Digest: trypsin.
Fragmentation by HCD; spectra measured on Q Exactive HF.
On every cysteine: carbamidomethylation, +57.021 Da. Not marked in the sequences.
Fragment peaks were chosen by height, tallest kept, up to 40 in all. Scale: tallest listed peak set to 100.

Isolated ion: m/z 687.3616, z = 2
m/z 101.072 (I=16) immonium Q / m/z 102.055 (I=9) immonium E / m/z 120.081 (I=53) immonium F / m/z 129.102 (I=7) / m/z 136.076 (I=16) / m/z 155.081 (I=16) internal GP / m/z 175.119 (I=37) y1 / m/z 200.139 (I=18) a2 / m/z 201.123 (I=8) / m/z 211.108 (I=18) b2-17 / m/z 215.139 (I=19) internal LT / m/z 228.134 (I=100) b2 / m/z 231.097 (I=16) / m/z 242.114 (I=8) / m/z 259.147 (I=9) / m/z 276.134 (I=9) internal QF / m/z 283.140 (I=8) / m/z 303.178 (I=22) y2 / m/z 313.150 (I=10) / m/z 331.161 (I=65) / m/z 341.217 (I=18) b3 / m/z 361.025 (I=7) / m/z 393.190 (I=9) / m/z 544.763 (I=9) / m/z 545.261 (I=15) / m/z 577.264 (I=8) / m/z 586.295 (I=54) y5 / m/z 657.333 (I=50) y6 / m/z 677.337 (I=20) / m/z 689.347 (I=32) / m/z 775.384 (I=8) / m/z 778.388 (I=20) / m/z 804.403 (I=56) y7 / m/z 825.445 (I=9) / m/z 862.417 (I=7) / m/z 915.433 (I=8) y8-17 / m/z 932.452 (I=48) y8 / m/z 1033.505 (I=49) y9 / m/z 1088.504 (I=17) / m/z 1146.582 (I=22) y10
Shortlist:
1) INLTQFAGPEQR: 99%
Modified residues: none
Formula: C60H96N18O19
Monoisotopic mass: 1372.7099 Da
Mass error: -0.9 ppm
Share of listed intensity explained: 67%
Backbone bonds with an ion: 8 of 11
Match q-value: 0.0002
Observed mass: 1372.709 Da
Stretches of unproven order: I1-N2, G8-E10